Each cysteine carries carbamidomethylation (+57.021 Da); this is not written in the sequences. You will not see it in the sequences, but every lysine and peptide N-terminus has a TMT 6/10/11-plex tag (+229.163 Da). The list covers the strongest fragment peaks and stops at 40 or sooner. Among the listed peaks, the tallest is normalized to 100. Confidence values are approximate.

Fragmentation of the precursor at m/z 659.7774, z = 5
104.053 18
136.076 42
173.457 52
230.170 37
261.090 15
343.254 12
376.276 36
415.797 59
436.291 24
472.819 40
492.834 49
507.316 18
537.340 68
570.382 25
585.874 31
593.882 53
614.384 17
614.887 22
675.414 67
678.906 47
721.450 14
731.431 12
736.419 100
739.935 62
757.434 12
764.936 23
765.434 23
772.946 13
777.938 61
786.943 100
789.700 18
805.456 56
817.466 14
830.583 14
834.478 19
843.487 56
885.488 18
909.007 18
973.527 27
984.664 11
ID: NKGIIWGEDTLMEYLENPKK
How sure: confident, 99%
Error: +0.0 ppm | Explained intensity: 82% | Cleavages seen: 15 of 19 | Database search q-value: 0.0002 | From protein: Cytochrome c (CYCS, P99999) | Taxon: Homo sapiens | Observed mass: 3293.851 Da
Identified fragments: b10^2 786.943 | b9^2 736.419 | y5^2 537.340 | y7^2 675.414 | y8^2 739.935 | b10-18^2 777.938 | y3^2 415.797 | y9^2 805.456 | b11^2 843.487 | y6^2 593.882 | b5^2 492.834 | b8^2 678.906 | immonium Y 136.076 | y4^2 472.819 | intact tag 230.170 | y1 376.276 | b6^2 585.874 | b13^2 973.527 | b4^2 436.291 | b7^2 M+1 614.887 | b11-18^2 834.478 | immonium M 104.053 | b12^2 909.007 | b7^2 614.384 | internal-ME 261.090 | y3 830.583 | b5 984.664

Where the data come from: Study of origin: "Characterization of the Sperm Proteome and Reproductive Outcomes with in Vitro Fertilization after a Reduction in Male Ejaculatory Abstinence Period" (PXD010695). Taxonomy: Homo sapiens. Experimental condition: material: sperm from semen; clinical group: normal. The digest was prepared with trypsin. These are HCD spectra acquired on Orbitrap Fusion.